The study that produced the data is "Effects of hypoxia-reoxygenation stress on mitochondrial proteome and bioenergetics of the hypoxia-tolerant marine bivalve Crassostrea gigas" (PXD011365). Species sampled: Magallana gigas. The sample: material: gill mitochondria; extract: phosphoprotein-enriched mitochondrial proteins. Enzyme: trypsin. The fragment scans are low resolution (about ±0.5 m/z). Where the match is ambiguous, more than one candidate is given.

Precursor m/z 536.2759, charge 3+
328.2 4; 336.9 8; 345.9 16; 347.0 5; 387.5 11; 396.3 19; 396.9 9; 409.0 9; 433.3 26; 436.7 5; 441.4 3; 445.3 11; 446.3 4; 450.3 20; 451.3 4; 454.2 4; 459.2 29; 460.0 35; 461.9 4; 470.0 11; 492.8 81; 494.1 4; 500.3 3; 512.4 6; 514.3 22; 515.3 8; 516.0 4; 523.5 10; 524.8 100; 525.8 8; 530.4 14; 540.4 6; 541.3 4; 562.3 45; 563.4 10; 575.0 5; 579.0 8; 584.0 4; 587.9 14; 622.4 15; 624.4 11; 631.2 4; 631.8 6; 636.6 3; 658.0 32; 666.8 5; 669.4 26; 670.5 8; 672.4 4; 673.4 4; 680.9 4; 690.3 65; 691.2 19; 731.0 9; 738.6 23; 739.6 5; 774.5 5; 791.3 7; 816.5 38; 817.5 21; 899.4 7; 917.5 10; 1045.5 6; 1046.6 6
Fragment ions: 328.2 is y3-H2O; 345.9 is y6++; 396.3 is y7++; 409.0 is b7++; 433.3 is y4; 441.4 is b4; 450.3 is b8-H2O++; 459.2 is b8++; 470.0 is y8++; 514.3 is b9-H2O++; 523.5 is b9++; 530.4 is parent-H2O+++; 540.4 is b5; 562.3 is y5; 563.4 is y5 iso1; 584.0 is y10++; 587.9 is b10++; 622.4 is b11-H2O++; 624.4 is y11-H2O++; 658.0 is b12-H2O++; 666.8 is b12++; 669.4 is b6; 670.5 is b6 iso1; 672.4 is y6-H2O; 690.3 is y6; 691.2 is y6 iso1; 731.0 is b13++; 738.6 is y13-H2O++; 791.3 is y7; 816.5 is b7; 817.5 is b7 iso1; 917.5 is b8; 1045.5 is b9
Best candidate: LPMVVEFTQESAQK [secure]
Theoretical neutral mass: 1605.8072 Da | Precursor mass error: -0.9 ppm | Share of listed intensity explained: 60% | Bond coverage: 9 of 13 | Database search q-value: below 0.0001 | Precursor neutral mass: 1605.806 Da | Order not fixed by the main ion series: L1-V4, S11-A12